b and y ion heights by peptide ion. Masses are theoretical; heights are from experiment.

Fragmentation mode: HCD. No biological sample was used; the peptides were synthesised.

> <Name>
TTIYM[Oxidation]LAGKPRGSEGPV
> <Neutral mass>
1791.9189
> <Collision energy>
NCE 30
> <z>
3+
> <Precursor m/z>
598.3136
(118.086 36) [y(1)] (203.103 381) [b(2)]
(215.139 519) [y(2)] (272.160 290) [y(3)]
(316.187 38) [b(3)] (492.267 37) [y(10)^2]
(584.328 91) [y(12)^2] (657.845 267) [y(13)^2]
(739.370 999) [b(6)] (739.377 999) [y(14)^2]
(761.390 54) [b(14)^2] (789.901 954) [b(15)^2]
(795.919 942) [y(15)^2] (798.410 340) [y(8)]
(810.407 53) [b(7)] (846.443 125) [y(16)^2]
(983.527 203) [y(10)] (1054.564 126) [y(11)]
(1167.648 79) [y(12)]
$$$$

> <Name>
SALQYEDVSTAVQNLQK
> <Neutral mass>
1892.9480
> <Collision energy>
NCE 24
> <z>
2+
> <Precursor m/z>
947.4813
(147.113 112) [y(1)] (275.171 143) [y(2)]
(388.255 79) [y(3)] (400.219 440) [b(4)]
(502.298 221) [y(4)] (563.282 221) [b(5)]
(630.357 362) [y(5)] (692.325 208) [b(6)]
(729.425 386) [y(6)] (747.875 75) [y(13)^2]
(800.462 338) [y(7)] (807.352 248) [b(7)]
(901.510 370) [y(8)] (906.420 358) [b(8)]
(988.542 999) [y(9)] (993.452 108) [b(9)]
(1087.611 258) [y(10)] (1165.537 68) [b(11)]
(1202.638 657) [y(11)] (1264.606 112) [b(12)]
(1331.680 679) [y(12)] (1494.743 752) [y(13)]
$$$$

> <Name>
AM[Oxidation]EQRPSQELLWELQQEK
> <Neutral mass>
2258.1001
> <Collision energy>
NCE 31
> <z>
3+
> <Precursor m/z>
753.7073
(147.113 117) [y(1)] (219.080 191) [b(2)]
(276.155 73) [y(2)] (316.645 11) [b(5)^2]
(323.182 8) [y(5)^2] (348.122 60) [b(3)]
(404.214 178) [y(3)] (408.687 16) [b(7)^2]
(472.716 220) [b(8)^2] (476.181 35) [b(4)]
(480.743 104) [y(7)^2] (532.273 241) [y(4)]
(537.238 880) [b(9)^2] (593.780 501) [b(10)^2]
(632.282 195) [b(5)] (645.357 538) [y(5)]
(650.322 149) [b(11)^2] (743.361 93) [b(12)^2]
(774.399 643) [y(6)] (807.883 44) [b(13)^2]
(816.367 48) [b(7)] (864.425 13) [b(14)^2]
(892.471 34) [y(14)^2] (944.425 90) [b(8)]
(956.500 34) [y(15)^2] (960.479 999) [y(7)]
(1021.021 156) [y(16)^2] (1186.552 236) [b(10)]
(1299.636 233) [b(11)] (1315.689 36) [y(10)]
(1485.715 15) [b(12)]
$$$$

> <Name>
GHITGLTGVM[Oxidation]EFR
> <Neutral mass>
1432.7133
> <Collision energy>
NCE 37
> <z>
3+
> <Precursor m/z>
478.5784
(175.119 358) [y(1)] (195.088 999) [b(2)]
(290.166 88) [b(6)^2] (299.636 28) [y(4)^2]
(308.172 365) [b(3)] (322.187 907) [y(2)]
(340.690 36) [b(7)^2] (349.171 30) [y(5)^2]
(409.219 117) [b(4)] (451.230 413) [y(3)]
(466.241 640) [b(5)] (579.325 323) [b(6)]
(598.265 808) [y(4)] (697.334 103) [y(5)]
(737.394 195) [b(8)] (754.355 239) [y(6)]
$$$$

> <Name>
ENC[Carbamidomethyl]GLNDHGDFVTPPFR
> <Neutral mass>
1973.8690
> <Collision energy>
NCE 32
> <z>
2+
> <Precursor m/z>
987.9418
(175.119 80) [y(1)] (404.123 24) [b(3)]
(419.240 96) [y(3)] (461.145 50) [b(4)]
(516.293 999) [y(4)] (574.229 46) [b(5)]
(586.796 99) [y(10)^2] (617.341 262) [y(5)]
(644.309 20) [y(11)^2] (701.331 86) [y(12)^2]
(716.409 77) [y(6)] (757.873 29) [y(13)^2]
(786.384 30) [y(14)^2] (863.477 239) [y(7)]
(866.399 192) [y(15)^2] (923.420 67) [y(16)^2]
(940.358 109) [b(8)] (978.504 97) [y(8)]
(997.379 18) [b(9)] (1035.526 386) [y(9)]
(1112.406 107) [b(10)] (1172.585 199) [y(10)]
(1259.475 58) [b(11)] (1287.612 111) [y(11)]
(1358.543 31) [b(12)] (1401.655 142) [y(12)]
(1459.591 81) [b(13)]
$$$$

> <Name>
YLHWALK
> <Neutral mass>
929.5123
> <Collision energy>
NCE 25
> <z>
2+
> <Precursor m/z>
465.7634
(147.113 318) [y(1)] (260.197 95) [y(2)]
(277.155 211) [b(2)] (327.690 900) [y(5)^2]
(331.234 87) [y(3)] (336.169 8) [b(5)^2]
(384.232 272) [y(6)^2] (414.214 277) [b(3)]
(517.313 400) [y(4)] (600.293 64) [b(4)]
(654.372 999) [y(5)] (671.330 209) [b(5)]
(767.456 153) [y(6)] (784.414 185) [b(6)]
$$$$

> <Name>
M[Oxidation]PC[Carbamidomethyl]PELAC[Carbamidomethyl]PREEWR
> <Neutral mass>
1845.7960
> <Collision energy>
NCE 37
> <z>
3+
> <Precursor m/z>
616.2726
(175.119 181) [y(1)] (245.095 75) [b(2)]
(361.198 375) [y(2)] (405.126 49) [b(3)]
(436.722 45) [y(6)^2] (490.241 40) [y(3)]
(516.738 38) [y(7)^2] (552.256 119) [y(8)^2]
(608.798 286) [y(9)^2] (619.283 35) [y(4)]
(673.320 204) [y(10)^2] (679.289 9) [b(11)^2]
(721.846 999) [y(11)^2] (744.305 8) [b(6)]
(801.861 235) [y(12)^2] (850.388 126) [y(13)^2]
(872.437 17) [y(6)] (1103.505 13) [y(8)]
$$$$

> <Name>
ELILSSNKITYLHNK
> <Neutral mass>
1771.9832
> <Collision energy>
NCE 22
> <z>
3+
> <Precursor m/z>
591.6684
(147.113 8) [y(1)] (243.134 286) [b(2)]
(261.156 41) [y(2)] (337.685 26) [y(5)^2]
(356.218 118) [b(3)] (388.208 53) [y(6)^2]
(398.215 44) [y(3)] (443.256 18) [b(8)^2]
(444.751 11) [y(7)^2] (469.302 27) [b(4)]
(508.798 7) [y(8)^2] (511.299 134) [y(4)]
(550.322 16) [b(10)^2] (556.334 6) [b(5)]
(565.819 30) [y(9)^2] (609.336 197) [y(10)^2]
(643.366 13) [b(6)] (652.852 878) [y(11)^2]
(674.362 113) [y(5)] (709.394 999) [y(12)^2]
(756.925 27) [b(13)^2] (757.409 46) [b(7)]
(765.936 705) [y(13)^2] (775.410 161) [y(6)]
(813.946 16) [b(14)^2] (822.478 17) [y(14)^2]
(885.504 26) [b(8)] (888.494 24) [y(7)]
(998.588 11) [b(9)] (1099.636 7) [b(10)]
$$$$

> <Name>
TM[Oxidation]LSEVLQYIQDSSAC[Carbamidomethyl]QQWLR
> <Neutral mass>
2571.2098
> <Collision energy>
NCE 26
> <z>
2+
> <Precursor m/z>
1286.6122
(175.119 472) [y(1)] (249.090 202) [b(2)]
(288.203 346) [y(2)] (362.174 275) [b(3)]
(449.206 176) [b(4)] (474.282 520) [y(3)]
(578.249 309) [b(5)] (602.341 362) [y(4)]
(677.317 704) [b(6)] (730.399 306) [y(5)]
(790.401 559) [b(7)] (890.430 674) [y(6)]
(918.460 600) [b(8)] (948.457 38) [y(15)^2]
(961.467 409) [y(7)] (1048.499 449) [y(8)]
(1081.523 748) [b(9)] (1135.531 563) [y(9)]
(1162.571 28) [y(19)^2] (1194.608 458) [b(10)]
(1250.558 713) [y(10)] (1322.666 150) [b(11)]
(1378.617 999) [y(11)] (1437.693 79) [b(12)]
(1491.701 518) [y(12)] (1654.764 280) [y(13)]
(1782.823 143) [y(14)] (1895.907 57) [y(15)]
$$$$

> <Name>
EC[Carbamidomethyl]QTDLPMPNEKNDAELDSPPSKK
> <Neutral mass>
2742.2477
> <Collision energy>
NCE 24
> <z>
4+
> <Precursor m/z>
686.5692
(147.113 35) [y(1)] (278.676 28) [y(5)^2]
(290.081 132) [b(2)] (322.192 83) [y(6)^2]
(379.706 16) [y(7)^2] (418.139 25) [b(3)]
(436.248 67) [y(8)^2] (459.293 28) [y(4)]
(476.916 11) [y(13)^3] (500.769 21) [y(9)^2]
(519.187 15) [b(4)] (536.288 30) [y(10)^2]
(556.345 104) [y(5)] (590.295 357) [y(16)^3]
(633.975 42) [y(17)^3] (634.214 46) [b(5)]
(643.377 146) [y(6)] (666.326 999) [y(18)^3]
(704.021 312) [y(19)^3] (714.870 21) [y(13)^2]
(742.363 312) [y(20)^3] (747.298 183) [b(6)]
(758.404 125) [y(7)] (776.046 380) [y(21)^3]
(779.391 16) [y(14)^2] (818.732 191) [y(22)^3]
(836.413 52) [y(15)^2] (871.488 49) [y(8)]
(872.076 9) [y(23)^3] (884.939 636) [y(16)^2]
(936.891 15) [b(16)^2] (950.459 51) [y(17)^2]
(975.391 22) [b(8)] (998.986 271) [y(18)^2]
(1050.946 9) [b(18)^2] (1055.528 20) [y(19)^2]
(1113.041 24) [y(20)^2]
$$$$